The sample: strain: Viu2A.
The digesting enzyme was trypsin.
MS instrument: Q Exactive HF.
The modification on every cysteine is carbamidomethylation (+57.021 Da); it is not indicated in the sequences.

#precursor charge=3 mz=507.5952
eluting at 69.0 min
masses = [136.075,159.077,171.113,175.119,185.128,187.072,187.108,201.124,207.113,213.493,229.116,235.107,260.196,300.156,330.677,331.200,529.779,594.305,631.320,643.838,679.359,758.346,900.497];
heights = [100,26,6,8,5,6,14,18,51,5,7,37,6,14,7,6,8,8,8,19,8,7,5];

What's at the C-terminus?
R, that is, arginine.

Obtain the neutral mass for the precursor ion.
1519.764 Da, from (m/z − 1.00728) × 3.

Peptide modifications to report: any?
No, there is none to report.

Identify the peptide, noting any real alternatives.
YAVEALVDEARER
ID confidence: 99%

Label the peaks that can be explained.
175.119 -> y1+ | 330.677 -> y5++ | 529.779 -> y9++ | 594.305 -> y10++ | 643.838 -> y11++ | 679.359 -> y12++ | 235.107 -> b2+ | 758.346 -> y6-NH3+ | 207.113 -> a2+ | 171.113 -> internal-AV | 185.128 -> internal-AL | 201.124 -> internal-VE-CO | 229.116 -> internal-VE | 300.156 -> internal-AVE | 136.075 -> imm(Y)

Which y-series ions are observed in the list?
y1, y5, y9, y10, y11 and y12.

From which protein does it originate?
N-acetyltransferase (F6W70_14465, A0A4Y4B3V7, Microbacterium maritypicum), residues 96 to 108.